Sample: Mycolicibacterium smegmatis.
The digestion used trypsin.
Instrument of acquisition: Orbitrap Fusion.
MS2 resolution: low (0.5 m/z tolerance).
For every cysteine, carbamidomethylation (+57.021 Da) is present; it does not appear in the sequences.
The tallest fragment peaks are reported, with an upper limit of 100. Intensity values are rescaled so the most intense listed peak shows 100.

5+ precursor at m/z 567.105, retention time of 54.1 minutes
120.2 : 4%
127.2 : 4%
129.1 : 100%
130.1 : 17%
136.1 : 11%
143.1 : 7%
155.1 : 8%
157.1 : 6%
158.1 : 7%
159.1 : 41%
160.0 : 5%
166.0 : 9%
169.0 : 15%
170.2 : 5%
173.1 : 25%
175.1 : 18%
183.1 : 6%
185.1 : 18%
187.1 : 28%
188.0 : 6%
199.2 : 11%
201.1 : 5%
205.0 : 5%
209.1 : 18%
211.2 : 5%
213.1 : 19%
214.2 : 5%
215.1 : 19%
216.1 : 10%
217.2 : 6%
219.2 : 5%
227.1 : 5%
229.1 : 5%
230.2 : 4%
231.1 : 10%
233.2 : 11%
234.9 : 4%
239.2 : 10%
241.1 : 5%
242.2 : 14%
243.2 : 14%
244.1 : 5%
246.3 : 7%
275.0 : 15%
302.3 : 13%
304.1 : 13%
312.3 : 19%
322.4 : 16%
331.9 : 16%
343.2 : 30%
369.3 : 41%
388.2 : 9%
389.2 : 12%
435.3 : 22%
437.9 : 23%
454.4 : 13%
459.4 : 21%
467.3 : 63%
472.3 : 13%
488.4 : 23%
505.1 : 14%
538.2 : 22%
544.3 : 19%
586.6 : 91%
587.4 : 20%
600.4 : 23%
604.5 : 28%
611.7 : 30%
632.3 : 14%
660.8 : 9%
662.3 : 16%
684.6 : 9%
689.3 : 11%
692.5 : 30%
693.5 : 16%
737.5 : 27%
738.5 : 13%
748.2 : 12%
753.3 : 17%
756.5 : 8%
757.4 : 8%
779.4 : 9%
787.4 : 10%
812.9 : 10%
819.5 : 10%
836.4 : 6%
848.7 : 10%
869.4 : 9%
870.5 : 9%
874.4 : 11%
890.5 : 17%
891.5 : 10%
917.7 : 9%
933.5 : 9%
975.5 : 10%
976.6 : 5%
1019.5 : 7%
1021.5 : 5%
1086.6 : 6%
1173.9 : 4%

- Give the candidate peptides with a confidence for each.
    DAIKFPDVIHALKPDPVTHHQEPAR | high

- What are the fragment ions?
  175.1	y1
246.3	y2
343.2	y3
472.3	y4
600.4	y5
737.5	y6
369.3	y6++
874.4	y7
437.9	y7++
975.5	y8
488.4	y8++
586.6	y10++
692.5	y12++
756.5	y13++
812.9	y14++
848.7	y15++
611.7	y16+++
187.1	b2
787.4	b7
604.5	b11++
660.8	b12++
157.1	y1-H2O
158.1	y1-NH3
229.1	y2-NH3
159.1	a2
120.2	immonium F
738.5	y6 M+1
976.6	y8 M+1

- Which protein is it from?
  catalase (MSMEI_6071, I7GAC8), residues 153 to 177.

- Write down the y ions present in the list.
  y1, y2, y3, y4, y5, y6, y7, y8, y10, y12, y13, y14, y15 and y16.

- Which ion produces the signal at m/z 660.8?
  The peak at m/z 660.8 is the ion b12++, which here means the first 12 residues (DAIKFPDVIHAL), charge 2+.